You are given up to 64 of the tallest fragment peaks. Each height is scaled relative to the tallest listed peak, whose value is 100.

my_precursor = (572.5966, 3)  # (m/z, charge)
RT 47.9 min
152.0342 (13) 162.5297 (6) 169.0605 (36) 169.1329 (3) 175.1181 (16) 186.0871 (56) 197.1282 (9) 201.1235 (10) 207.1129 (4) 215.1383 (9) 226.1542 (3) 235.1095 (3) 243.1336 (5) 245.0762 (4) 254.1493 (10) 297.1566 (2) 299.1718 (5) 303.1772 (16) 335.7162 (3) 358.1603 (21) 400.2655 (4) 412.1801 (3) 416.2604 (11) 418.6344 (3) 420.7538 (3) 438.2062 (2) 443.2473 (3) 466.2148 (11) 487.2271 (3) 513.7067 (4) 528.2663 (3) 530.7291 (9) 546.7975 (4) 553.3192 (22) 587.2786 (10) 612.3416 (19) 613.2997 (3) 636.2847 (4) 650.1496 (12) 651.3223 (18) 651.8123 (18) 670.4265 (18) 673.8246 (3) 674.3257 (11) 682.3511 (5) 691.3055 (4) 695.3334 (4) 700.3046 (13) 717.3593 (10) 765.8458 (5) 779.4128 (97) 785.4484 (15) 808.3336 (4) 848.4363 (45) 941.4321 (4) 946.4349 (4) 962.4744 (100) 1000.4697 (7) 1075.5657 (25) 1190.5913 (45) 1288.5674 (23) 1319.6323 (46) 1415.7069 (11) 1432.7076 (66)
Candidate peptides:
  GQLEDINS[+79.9663]PEHIQR (confidence 0.99)
Molecular formula: C68H111N22O28P
Mass error: +0.2 ppm
Share of listed intensity explained: 71%
Bond coverage: 10 of 13
Ions assigned: b2-NH3 (169.0605); y1 (175.1181); b2 (186.0871); int. LE-CO (215.1383); int. LE (243.1336); int. ED (245.0762); b3 (299.1718); y2 (303.1772); int. LED (358.1603); y3 (416.2604); y8 2+ (530.7291); y4 (553.3192); y9 2+ (587.2786); y11-H2O 2+ (700.3046); y12 2+ (765.8458); y6 (779.4128); y7-H3PO4 (848.4363); y8-H3PO4 (962.4744); y9-H3PO4 (1075.5657); y10-H3PO4 (1190.5913); y10 (1288.5674); y11-H3PO4 (1319.6323); y12-H3PO4 (1432.7076)

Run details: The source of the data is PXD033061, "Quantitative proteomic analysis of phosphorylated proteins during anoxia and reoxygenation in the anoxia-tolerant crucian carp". The sample derives from Carassius carassius. Experimental condition: material: brain; extract: phosphopeptides (TiO2 enrichment). Digestion enzyme: trypsin. The mass spectrometer was Q Exactive.